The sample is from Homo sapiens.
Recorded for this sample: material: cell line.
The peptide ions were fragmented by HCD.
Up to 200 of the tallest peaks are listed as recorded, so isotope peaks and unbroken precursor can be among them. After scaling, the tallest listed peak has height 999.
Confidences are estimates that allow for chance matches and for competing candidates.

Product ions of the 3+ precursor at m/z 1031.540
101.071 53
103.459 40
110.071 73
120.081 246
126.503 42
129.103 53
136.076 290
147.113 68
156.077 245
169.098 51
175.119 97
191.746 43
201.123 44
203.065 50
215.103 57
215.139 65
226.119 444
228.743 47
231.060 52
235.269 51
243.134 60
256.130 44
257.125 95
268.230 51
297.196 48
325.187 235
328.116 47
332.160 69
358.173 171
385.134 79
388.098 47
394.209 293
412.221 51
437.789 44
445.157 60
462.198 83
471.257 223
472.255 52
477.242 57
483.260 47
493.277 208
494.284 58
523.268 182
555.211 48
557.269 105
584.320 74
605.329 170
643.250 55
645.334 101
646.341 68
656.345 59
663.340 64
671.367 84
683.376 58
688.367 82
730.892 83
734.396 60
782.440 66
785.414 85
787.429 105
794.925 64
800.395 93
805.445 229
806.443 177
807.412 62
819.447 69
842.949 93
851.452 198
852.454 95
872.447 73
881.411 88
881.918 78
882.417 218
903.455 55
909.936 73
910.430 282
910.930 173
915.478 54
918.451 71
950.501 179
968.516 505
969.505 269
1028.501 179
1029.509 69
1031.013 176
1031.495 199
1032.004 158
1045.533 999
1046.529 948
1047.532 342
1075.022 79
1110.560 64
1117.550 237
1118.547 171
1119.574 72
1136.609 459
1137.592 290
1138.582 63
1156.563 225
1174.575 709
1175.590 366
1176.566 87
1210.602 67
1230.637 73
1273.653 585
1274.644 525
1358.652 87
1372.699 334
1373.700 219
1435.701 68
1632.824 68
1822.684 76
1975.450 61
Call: SKLEFSIYPAPQVSTAVVEPYNSILTTH via the M+1 peak
Confidence: 90%
Formula: C142H219N33O44
Theoretical neutral mass: 3090.5914 Da
Precursor neutral mass: 3091.598 Da (M+1 peak)
Order taken from the database: S1-F5, S6-I7, P9-A10, P11-V13, S14-A16, P20-Y21, S23-I24
Assignments: {"101.07": "Imm-Q", "110.07": "Imm-H", "120.08": "Imm-F", "136.08": "Imm-Y", "156.08": "y1", "169.10": "internal PA", "201.12": "internal SI", "215.14": "internal LT", "226.12": "internal PQ", "243.13": "internal LE", "257.13": "y2", "325.19": "internal PQV", "332.16": "internal YPA", "358.17": "y3", "394.21": "internal PAPQ", "412.22": "internal PQVS", "462.20": "internal PYNS", "471.26": "y4", "472.26": "y4 M+1", "493.28": "internal PAPQV", "494.28": "internal PAPQV M+1", "523.27": "y9++", "605.33": "b5", "671.37": "y6", "688.37": "internal PYNSIL", "730.89": "b13++", "785.41": "y7", "787.43": "b7-H2O", "805.45": "b7", "806.44": "b7 M+1", "807.41": "y15-H2O++", "851.45": "b16-H2O++", "950.50": "b8-H2O", "968.52": "b8", "969.51": "y18-H2O++", "1028.50": "y9-NH3", "1029.51": "y9-NH3 M+1", "1045.53": "y9", "1046.53": "y9 M+1", "1047.53": "y9 M+2", "1119.57": "b10-NH3", "1136.61": "b10", "1156.56": "y10-H2O", "1174.58": "y10", "1273.65": "y11", "1372.70": "y12", "1373.70": "y12 M+1"}